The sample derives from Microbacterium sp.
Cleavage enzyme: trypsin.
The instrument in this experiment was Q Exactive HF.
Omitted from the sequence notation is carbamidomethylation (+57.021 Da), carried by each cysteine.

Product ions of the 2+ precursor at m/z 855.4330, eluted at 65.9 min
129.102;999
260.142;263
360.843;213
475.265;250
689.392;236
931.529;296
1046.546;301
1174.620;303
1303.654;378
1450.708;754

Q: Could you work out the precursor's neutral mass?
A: Evaluating 2 × (m/z − 1.00728) gives 1708.851 Da.

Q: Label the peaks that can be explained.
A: 475.265 y(5) | 689.392 y(7) +TI | 931.529 y(9) +EL | 1046.546 y(10) +D | 1174.620 y(11) +Q | 1303.654 y(12) +E | 1450.708 y(13) +F | 260.142 b(2) +MK

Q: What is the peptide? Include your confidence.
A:
1) MKFEQDELTISGGVR, 0.99